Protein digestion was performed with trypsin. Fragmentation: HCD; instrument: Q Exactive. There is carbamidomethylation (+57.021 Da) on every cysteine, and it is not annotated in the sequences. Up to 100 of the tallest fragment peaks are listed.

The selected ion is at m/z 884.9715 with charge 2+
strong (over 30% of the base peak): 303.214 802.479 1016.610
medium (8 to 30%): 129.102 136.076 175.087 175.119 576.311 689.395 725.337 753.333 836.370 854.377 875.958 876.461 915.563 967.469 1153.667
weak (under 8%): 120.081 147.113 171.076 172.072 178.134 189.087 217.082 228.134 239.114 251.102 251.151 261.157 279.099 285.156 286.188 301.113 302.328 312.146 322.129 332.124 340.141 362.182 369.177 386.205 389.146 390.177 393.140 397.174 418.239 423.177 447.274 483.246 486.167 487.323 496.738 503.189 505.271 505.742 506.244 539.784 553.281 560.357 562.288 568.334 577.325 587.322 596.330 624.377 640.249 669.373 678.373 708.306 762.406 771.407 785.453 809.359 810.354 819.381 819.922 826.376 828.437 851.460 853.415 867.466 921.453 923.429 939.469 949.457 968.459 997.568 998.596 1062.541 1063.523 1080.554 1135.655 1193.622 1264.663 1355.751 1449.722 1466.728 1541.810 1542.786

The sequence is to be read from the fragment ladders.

The precursor's neutral mass is 1767.928 Da, given m/z 884.9715 and charge 2+.

y series, C-terminal end first, starting from the mass of water plus a proton (19.018):
y1 175.119: +156.101 = R
y2 303.214: +128.095 = K
y3 418.239: +115.025 = D
y4 505.271: +87.032 = S
y5 576.311: +71.040 = A
y6 689.395: +113.084 = L/I
y7 802.479: +113.084 = L/I
y8 915.563: +113.084 = L/I
y9 1016.610: +101.047 = T
y10 1153.667: +137.057 = H
y? 1355.751: +202.084 = possibly A + M, or T + T
y? 1541.810: +186.059 = possibly A + D, or E + G
Mass difference, last y ion to MH+: 227.13 = possibly A + R, or L/I + N, or Q + V

b series, reading in from the N-terminus, initial value a proton (1.007):
b2 228.134: +227.127 = possibly A + R, or L/I + N, or Q + V
b3 285.156: +57.022 = G
b? 753.333: +468.177 = a gap of unknown composition
b? 854.377: +101.044 = T
b? 967.469: +113.092 = L/I
b? 1080.554: +113.085 = L/I
b? 1193.622: +113.068 = L/I
b? 1264.663: +71.041 = A
b? 1466.728: +202.065 = possibly A + M, or D + S
Beyond the last b ion, up to the whole peptide (MH+, less water): 284.20 = possibly K + R

b 285.156 plus y 1355.751 differs from the neutral mass plus two protons by 129.04 = E

Together the steps give {227.127}GE{202.084}HTLLLASDKR, with each open stretch written as its mass. Each L may be isoleucine.

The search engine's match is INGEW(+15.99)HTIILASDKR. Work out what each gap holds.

227.127 = IN (calculated 227.127)
202.084 = W(+15.99) (calculated 202.074)
Its calculated mass is 1767.927 Da, and the precursor gives 1767.928.

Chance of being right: 0.90
Assignments: 172.07 int. NG | 175.12 y1 | 228.13 b2 | 239.11 int. HT | 285.16 b3 | 286.19 y2-NH3 | 301.11 int. NGE | 303.21 y2 | 312.15 int. W(+15.99)H-CO | 332.12 int. EW(+15.99) | 340.14 int. W(+15.99)H | 389.15 int. GEW(+15.99) | 397.17 b4-NH3 | 418.24 y3 | 503.19 int. NGEW(+15.99) | 505.27 y4 | 568.33 y10-H2O(2+) | 576.31 y5 | 669.37 y11-H2O(2+) | 678.37 y11(2+) | 689.40 y6 | 725.34 a6 | 753.33 b6 | 762.41 y13-H2O(2+) | 771.41 y13(2+) | 785.45 y7-NH3 | 802.48 y7 | 819.92 y14-NH3(2+) | 828.44 y14(2+) | 836.37 b7-H2O | 854.38 b7 | 875.96 prec-H2O(2+) | 876.46 prec-NH3(2+) | 915.56 y8 | 939.47 a8 | 949.46 b8-H2O | 967.47 b8 | 998.60 y9-H2O | 1016.61 y9 | 1062.54 b9-H2O | 1063.52 b9-NH3 | 1080.55 b9 | 1135.66 y10-H2O | 1153.67 y10 | 1193.62 b10 | 1264.66 b11 | 1355.75 y11 | 1466.73 b13 | 1541.81 y13